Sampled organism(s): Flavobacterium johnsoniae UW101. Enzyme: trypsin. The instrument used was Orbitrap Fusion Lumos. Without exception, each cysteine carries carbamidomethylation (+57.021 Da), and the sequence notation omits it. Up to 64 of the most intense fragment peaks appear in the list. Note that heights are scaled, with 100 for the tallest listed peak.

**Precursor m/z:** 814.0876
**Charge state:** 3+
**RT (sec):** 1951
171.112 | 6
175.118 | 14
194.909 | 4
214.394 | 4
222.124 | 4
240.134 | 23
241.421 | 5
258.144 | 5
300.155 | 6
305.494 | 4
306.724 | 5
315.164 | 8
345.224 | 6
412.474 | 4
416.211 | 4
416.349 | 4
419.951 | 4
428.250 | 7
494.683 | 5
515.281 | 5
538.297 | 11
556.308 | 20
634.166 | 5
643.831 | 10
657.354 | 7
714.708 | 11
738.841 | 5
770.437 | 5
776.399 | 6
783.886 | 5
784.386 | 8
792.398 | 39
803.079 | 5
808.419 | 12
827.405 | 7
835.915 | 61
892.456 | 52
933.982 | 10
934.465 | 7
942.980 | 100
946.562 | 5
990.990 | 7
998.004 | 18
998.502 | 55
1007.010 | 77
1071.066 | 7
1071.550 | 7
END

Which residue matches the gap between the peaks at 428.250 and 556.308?
With a residue mass of 128.059, glutamine (Q) matches the gap of 128.058.

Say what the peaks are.
y1 175.12; y3 345.22; y8^2 515.28; y10^2 643.83; y13^2 792.40; y14^2 835.92; y15^2 892.46; y16^2 942.98; y17^2 1007.01; y18^2 1071.07; y20^3 776.40; b2 171.11; b3 300.16; b4 428.25; b5 556.31; b6 657.35; b7 770.44; y13-NH3^2 783.89; y14-NH3^2 827.41; y16-H2O^2 933.98; y16-NH3^2 934.47; y17-H2O^2 998.00; y17-NH3^2 998.50; b5-H2O 538.30; parent-NH3^3 808.42; internal-EK-H2O 240.13; internal-EK 258.14; internal-GEK 315.16; y13-NH3^2 13C 784.39

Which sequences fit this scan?
LGEKQTLSPAEQEEWNRVVAR (99%)